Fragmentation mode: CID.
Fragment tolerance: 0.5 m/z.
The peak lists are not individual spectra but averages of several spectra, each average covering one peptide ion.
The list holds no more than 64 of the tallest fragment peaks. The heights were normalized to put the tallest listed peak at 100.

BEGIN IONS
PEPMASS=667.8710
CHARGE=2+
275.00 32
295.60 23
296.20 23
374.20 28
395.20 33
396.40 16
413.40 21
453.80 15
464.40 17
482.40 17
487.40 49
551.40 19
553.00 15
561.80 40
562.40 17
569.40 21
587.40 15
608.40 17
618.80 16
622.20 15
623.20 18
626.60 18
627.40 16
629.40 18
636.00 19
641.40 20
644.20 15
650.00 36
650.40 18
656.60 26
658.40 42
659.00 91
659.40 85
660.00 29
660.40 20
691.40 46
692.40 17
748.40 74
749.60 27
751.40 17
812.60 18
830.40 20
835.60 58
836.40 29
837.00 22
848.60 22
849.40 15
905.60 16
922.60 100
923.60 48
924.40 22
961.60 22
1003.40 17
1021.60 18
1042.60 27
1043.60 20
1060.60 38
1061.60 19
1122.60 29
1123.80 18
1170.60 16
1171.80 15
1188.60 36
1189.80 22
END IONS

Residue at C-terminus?
Lysine [K].

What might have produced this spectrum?
VITVSSGGM(+15.99)LVQK [very high]

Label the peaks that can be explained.
- y9+, 922.60
- p-H2O++, 659.00
- y7+, 748.40
- y8+, 835.60
- y4+, 487.40
- y9+ isotope, 923.60
- y6+, 691.40
- y11++, 561.80
- b11+, 1060.60
- b12+, 1188.60
- b4-H2O+, 395.20
- y2+, 275.00
- y8+ isotope, 836.40
- y11+, 1122.60
- y3+, 374.20
- y7+ isotope, 749.60
- b11-H2O+, 1042.60
- b3-H2O+, 296.20
- b10+, 961.60
- b9+, 848.60
- b6-H2O+, 569.40
- b4+, 413.40
- b11-H2O+ isotope, 1043.60
- b9-H2O+, 830.40
- b11+ isotope, 1061.60
- y10+, 1021.60
- y6+ isotope, 692.40
- b5-H2O+, 482.40
- b12-H2O+, 1170.60
- b7+, 644.20
- b6+, 587.40
- b9+ isotope, 849.40

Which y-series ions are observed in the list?
y2, y3, y4, y6, y7, y8, y9, y10 and y11.